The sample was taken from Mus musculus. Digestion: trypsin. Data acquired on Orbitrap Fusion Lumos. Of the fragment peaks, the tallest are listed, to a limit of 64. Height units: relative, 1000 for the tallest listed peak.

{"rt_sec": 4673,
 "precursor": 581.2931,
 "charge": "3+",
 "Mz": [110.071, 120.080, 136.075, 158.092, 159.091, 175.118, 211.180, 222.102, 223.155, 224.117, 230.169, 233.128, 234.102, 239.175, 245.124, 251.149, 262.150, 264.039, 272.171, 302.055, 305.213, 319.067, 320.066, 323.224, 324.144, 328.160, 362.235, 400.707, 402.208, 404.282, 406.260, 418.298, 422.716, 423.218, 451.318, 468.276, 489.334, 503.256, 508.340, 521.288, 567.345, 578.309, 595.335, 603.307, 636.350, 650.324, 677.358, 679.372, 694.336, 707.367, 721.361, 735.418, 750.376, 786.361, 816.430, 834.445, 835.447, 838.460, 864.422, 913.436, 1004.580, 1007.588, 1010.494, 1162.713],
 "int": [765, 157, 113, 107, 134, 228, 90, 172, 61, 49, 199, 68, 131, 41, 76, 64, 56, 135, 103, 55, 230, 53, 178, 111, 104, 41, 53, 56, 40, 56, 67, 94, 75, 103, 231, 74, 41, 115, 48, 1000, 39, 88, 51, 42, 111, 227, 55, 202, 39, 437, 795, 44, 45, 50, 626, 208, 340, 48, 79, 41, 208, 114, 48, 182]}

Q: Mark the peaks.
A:
- y1 +R, 175.118
- y2 +S, 262.150
- b1 +(tmtpro)-T, 406.260
- b2 +D, 521.288
- b3 +W, 707.367
- b4 2+ +H, 422.716
- y1-NH3, 158.092
- y2-NH3, 245.124
- y4-CH4SO, 402.208
- y5-CH4SO, 503.256
- y6-CH4SO, 650.324
- y7-CH4SO, 721.361
- y8-CH4SO, 834.445
- a3, 679.372
- immonium H, 110.071
- immonium F, 120.080
- immonium W, 159.091
- cleaved tag, 305.213

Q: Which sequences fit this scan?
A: (tmtpro)-TDWHLAFTGM(ox)SR
Assignment confidence: secure, 99%

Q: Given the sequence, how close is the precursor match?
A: m/z (calc) = 581.2932; error = -0.2 ppm.

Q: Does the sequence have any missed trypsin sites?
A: Zero missed sites.

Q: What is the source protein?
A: Protein PRRC1 (Prrc1, Q3UPH1), residues 408 to 419.